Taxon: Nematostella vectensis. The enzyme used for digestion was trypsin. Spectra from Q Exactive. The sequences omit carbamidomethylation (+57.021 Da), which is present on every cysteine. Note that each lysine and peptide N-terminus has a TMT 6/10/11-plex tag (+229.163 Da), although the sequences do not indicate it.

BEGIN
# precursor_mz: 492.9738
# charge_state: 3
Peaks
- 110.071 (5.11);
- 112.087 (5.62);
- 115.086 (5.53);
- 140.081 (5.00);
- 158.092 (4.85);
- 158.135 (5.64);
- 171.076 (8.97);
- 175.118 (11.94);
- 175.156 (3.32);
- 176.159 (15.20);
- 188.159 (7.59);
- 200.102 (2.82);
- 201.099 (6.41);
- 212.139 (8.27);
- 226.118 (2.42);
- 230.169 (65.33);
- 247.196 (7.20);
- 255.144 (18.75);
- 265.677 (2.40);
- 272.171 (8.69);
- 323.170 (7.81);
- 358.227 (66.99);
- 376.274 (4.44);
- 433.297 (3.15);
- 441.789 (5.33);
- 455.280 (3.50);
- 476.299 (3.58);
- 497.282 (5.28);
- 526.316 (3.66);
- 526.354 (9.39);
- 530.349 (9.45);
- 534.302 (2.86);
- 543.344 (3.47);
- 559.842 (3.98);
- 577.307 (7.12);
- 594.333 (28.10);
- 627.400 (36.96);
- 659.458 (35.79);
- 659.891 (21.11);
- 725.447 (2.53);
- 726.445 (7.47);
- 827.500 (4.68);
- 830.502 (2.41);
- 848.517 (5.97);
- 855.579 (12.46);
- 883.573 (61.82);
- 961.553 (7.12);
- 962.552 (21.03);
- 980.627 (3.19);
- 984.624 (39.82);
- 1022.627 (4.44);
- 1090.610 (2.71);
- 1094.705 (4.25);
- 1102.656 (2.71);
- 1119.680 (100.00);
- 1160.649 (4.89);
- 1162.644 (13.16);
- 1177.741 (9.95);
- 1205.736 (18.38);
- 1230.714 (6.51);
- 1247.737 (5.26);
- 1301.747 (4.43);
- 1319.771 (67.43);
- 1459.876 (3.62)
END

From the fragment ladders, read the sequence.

The neutral mass calculated from the precursor m/z 492.9738 and charge 3+ is 1475.900 Da.

Here is the y series, read from the C-terminus and starting from water plus a proton (19.018):
y1 175.118: +156.100 = R
y2 272.171: +97.053 = P
y4 497.282: +225.111 = a gap, perhaps P + Q
y5 594.333: +97.051 = P
y7 1022.627: +428.294 = a gap, perhaps A + K(+229.16)
y8 1119.680: +97.053 = P
End of the y ladder to MH+: 357.23 = Q with the terminal +229.16

b series, reading in from the N-terminus, initial value a proton (1.007):
b1 358.227: +357.220 = Q with the terminal +229.16
b2 455.280: +97.053 = P
b3 526.316: +71.036 = A
b4 883.573: +357.257 = K(+229.16)
b5 980.627: +97.054 = P
b7 1205.736: +225.109 = a gap, perhaps P + Q
How far from the last b ion to MH+ minus water? 253.16 = a gap, perhaps P + R

From these steps alone: QPAKP(225.109 Da)PR.

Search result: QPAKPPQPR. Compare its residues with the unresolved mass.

225.109: PQ, 225.111 by calculation
Whole peptide: calculated 1475.898 Da, measured 1475.900.

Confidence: almost certain, 99%
Ions assigned: y1 175.118; y2 272.171; y4 497.282; y5 594.333; y6++ 476.299; y7 1022.627; y8 1119.680; b1 358.227; b2 455.280; b3 526.316; b4 883.573; b5 980.627; b7 1205.736; y1-NH3 158.092; y2-NH3 255.144; y5-NH3 577.307; y8-NH3 1102.656; a4 855.579; a7 1177.741; internal PQ 226.118; internal PPQ 323.170; internal PAK 526.354; internal PAKPPQ 848.517; imm R-NH3 112.087; tag ion 230.169